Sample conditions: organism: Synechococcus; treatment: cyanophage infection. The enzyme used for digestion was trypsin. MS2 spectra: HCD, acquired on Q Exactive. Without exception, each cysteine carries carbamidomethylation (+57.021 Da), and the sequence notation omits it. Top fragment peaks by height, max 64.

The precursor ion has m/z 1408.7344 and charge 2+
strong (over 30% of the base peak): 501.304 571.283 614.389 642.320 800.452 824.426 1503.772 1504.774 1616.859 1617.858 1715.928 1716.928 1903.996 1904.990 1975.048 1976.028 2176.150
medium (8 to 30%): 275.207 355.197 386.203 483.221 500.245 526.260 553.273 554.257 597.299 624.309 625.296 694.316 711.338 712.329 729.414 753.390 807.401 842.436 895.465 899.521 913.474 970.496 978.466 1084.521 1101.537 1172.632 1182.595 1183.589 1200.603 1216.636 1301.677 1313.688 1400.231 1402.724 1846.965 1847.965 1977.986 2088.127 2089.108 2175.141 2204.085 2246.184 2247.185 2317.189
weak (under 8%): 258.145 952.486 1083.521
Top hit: SGLQNAASIAGMVLTTECIVADLPEKK (confidence 99%)
Molecular formula: C120H206N32O41S2
Monoisotopic mass: 2815.4460 Da
Precursor mass error: +2.9 ppm
Intensity explained: 77%
Backbone bonds with an ion: 20 of 26
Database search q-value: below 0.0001
Measured neutral mass: 2815.454 Da
Ions assigned: 258.145: b3; 275.207: y2; 355.197: internal PEK; 386.203: b4; 483.221: b5-NH3; 500.245: b5; 501.304: y4; 553.273: b6-H2O; 554.257: b6-NH3; 571.283: b6; 614.389: y5; 624.309: b7-H2O; 625.296: b7-NH3; 642.320: b7; 711.338: b8-H2O; 712.329: b8-NH3; 729.414: y6; 800.452: y7; 824.426: b9-H2O; 842.436: b9; 895.465: b10-H2O; 899.521: y8; 913.474: b10; 970.496: b11; 1083.521: b12-H2O; 1084.521: b12-H2O isotope; 1101.537: b12; 1172.632: y10; 1182.595: b13-H2O; 1183.589: b13-H2O isotope; 1200.603: b13; 1301.677: y11; 1313.688: b14; 1402.724: y12; 1503.772: y13; 1504.774: y13 isotope; 1616.859: y14; 1617.858: y14 isotope; 1715.928: y15; 1716.928: y15 isotope; 1846.965: y16; 1847.965: y16 isotope; 1903.996: y17; 1904.990: y17 isotope; 2175.141: y20; 2176.150: y20 isotope; 2246.184: y21; 2247.185: y21 isotope